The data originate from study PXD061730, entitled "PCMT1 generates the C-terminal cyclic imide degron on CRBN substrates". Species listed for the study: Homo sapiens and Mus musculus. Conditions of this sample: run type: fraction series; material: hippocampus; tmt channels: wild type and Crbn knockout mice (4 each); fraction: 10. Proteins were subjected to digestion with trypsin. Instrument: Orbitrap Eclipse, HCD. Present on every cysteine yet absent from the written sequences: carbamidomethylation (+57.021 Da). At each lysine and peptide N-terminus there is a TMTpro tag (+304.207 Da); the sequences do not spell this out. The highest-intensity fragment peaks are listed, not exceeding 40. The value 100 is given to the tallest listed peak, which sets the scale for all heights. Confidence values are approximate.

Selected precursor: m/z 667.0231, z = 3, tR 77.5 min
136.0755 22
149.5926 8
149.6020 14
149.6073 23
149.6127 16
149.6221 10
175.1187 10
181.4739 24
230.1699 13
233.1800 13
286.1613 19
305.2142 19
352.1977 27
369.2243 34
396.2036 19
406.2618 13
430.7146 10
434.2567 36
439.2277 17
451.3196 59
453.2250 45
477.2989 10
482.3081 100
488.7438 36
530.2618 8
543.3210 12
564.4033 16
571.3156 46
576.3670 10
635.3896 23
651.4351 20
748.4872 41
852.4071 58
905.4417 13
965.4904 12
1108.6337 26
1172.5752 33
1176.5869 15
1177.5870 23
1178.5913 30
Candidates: {"EHYGNAM[Oxidation]QPSIK": "99%"}
Mods: oxidation on M7
Elemental formula: C75[13C]14H141N19[15N]4O26S
Calculated monoisotopic mass: 1998.0490 Da
Precursor mass error: -0.8 ppm
Matched intensity: 42%
Taxon: Mus musculus
Neutral mass: 1998.047 Da
Residues whose order the peaks leave open: Y3-G4, M7-Q8
Explained peaks: 451.3196 y1, 564.4033 y2, 651.4351 y3, 748.4872 y4, 434.2567 b1, 571.3156 b2, 286.1613 b2^2+, 396.2036 b4^2+, 905.4417 b5, 453.2250 b5^2+, 488.7438 b6^2+, 406.2618 a1, 543.3210 a2, 136.0755 imm Y, 305.2142 tag ion